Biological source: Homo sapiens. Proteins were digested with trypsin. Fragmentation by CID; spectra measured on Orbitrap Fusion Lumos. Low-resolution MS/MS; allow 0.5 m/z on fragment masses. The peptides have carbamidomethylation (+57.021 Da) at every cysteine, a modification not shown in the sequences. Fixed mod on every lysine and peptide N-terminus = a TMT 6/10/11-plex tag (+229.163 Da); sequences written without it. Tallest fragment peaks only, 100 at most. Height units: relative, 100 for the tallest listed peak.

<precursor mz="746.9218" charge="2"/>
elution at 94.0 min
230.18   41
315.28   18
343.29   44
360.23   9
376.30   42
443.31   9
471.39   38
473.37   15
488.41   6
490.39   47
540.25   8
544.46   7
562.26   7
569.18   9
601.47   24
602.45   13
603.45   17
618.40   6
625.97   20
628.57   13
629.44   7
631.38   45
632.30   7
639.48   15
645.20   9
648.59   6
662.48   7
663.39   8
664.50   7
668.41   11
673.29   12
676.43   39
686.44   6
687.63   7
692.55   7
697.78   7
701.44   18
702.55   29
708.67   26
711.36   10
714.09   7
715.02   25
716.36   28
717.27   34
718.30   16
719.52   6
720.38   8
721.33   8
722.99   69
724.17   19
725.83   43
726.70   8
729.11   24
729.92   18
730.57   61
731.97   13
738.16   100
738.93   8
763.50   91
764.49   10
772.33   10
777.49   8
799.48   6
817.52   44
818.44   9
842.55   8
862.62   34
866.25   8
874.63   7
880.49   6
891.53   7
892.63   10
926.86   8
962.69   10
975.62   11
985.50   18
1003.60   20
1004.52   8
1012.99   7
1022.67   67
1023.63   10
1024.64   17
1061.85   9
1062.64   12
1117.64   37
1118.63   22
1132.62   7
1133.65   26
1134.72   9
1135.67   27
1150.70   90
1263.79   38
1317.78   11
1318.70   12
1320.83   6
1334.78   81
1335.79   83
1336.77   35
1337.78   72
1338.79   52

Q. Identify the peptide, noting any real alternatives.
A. LQCVSWNK
Confidence in the match: 0.99

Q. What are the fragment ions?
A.
376.30  y(1)
490.39  y(2)
676.43  y(3)
763.50  y(4)
862.62  y(5)
1022.67  y(6)
1150.70  y(7)
343.29  b(1)
471.39  b(2)
631.38  b(3)
730.57  b(4)
817.52  b(5)
1003.60  b(6)
1117.64  b(7)
473.37  y(2)-NH3
1132.62  y(7)-H2O
1133.65  y(7)-NH3
799.48  b(5)-H2O
985.50  b(6)-H2O
315.28  a(1)
443.31  a(2)
603.45  a(3)
975.62  a(6)
738.16  prec-H2O(2+)
632.30  b(3) iso1
764.49  y(4) iso1
818.44  b(5) iso1
1023.63  y(6) iso1
1118.63  b(7) iso1
1134.72  y(7)-NH3 iso1

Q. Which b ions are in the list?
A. b1, b2, b3, b4, b5, b6 and b7.

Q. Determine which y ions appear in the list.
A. y1, y2, y3, y4, y5, y6 and y7.

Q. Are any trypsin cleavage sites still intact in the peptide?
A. None present.